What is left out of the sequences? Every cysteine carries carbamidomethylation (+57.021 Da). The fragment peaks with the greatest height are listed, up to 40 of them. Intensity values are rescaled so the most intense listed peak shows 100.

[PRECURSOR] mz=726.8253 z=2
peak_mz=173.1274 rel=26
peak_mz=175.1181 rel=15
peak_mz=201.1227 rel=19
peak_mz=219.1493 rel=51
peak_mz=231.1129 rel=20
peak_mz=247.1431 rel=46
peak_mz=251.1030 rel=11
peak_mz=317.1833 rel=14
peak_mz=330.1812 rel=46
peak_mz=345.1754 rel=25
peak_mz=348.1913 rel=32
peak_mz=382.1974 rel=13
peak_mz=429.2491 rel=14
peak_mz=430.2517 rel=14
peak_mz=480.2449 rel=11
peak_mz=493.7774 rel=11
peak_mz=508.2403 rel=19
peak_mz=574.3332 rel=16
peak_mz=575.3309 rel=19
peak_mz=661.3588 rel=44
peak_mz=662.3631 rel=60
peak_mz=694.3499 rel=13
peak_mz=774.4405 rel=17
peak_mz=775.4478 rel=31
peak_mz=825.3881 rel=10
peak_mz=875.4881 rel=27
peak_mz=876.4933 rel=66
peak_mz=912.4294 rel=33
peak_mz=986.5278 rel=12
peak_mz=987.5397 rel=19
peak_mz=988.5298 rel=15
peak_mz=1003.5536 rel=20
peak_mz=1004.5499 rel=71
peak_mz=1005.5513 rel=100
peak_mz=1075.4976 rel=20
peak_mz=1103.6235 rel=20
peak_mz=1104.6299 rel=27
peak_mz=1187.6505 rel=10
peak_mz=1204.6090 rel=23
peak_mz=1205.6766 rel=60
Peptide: FTEYSMTSSIMR (prob. 90%)
Modified residues: none
Formula: C62H97N15O21S2
Precursor error: -4.4 ppm
Explained intensity: 10%
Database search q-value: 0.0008
Measured neutral mass: 1451.636 Da
Ions assigned:
* 912.4294 = y8
* 1075.4976 = y9
* 231.1129 = b2-H2O
* 175.1181 = y1
* 694.3499 = y6
* 825.3881 = y7
Probably co-isolated: FVTVQTISGTGALR, 2+, precursor 725.40. Ions: b2 247.1431, b3 348.1913, y7 661.3588, y8 774.4405, y9 875.4881, y10 1003.5536

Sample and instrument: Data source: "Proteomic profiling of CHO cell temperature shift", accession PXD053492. Species of origin: Cricetulus griseus. Sample conditions: strain: CHO-K1 (monoclonal antibody producing); material: cells; medium: SFM-II; treatment: 37 °C (no shift). Enzyme used for proteolysis: trypsin. The spectra come from Orbitrap Eclipse, and fragmentation was by HCD.